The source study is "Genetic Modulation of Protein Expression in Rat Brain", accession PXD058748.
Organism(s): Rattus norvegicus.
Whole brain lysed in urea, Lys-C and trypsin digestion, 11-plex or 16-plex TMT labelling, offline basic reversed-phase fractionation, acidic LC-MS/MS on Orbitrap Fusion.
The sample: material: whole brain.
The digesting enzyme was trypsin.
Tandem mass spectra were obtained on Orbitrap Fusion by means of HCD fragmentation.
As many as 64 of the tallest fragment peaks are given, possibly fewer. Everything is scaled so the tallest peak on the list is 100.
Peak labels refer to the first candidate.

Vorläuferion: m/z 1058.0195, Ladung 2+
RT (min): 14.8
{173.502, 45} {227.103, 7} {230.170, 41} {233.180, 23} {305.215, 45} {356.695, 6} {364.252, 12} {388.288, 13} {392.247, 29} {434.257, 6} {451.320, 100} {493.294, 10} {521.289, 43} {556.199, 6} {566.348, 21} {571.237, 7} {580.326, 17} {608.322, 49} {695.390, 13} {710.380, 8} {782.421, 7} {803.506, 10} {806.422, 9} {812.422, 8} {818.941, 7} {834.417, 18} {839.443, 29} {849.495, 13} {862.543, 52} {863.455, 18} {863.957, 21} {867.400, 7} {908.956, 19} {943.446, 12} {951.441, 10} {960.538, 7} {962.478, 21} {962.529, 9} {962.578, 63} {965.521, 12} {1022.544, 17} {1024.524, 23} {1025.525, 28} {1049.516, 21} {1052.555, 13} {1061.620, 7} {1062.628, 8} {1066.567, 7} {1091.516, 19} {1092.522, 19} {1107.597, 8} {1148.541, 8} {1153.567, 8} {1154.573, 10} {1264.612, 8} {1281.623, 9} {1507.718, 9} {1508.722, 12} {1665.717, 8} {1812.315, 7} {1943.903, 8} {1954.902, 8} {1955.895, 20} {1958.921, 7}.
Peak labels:
451.320 → y1
566.348 → y2
695.390 → y3
782.421 → y4
839.443 → y5
1024.524 → y7
1153.567 → y8
1281.623 → y9
1507.718 → y11
392.247 → b1
521.289 → b2
608.322 → b3
834.417 → b5
962.478 → b6
1091.516 → b7
1148.541 → b8
364.252 → a1
493.294 → a2
580.326 → a3
806.422 → a5
1049.516 → parent-NH3 2+
227.103 → PE internal
305.215 → cleaved tag
1025.525 → y7 iso1
1092.522 → b7 iso1
1154.573 → y8 iso1
1508.722 → y11 iso1
Possible identities:
  [TMTpro]-SESPEQEGQGSEDK[TMTpro] (confidence 99%)
Formula: C74[13C]14H141N19[15N]4O36
Precursor error: -0.8 ppm
Share of listed intensity explained: 52%
Cleavages seen: 12 of 13
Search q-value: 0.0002
Precursor neutral mass: 2114.024 Da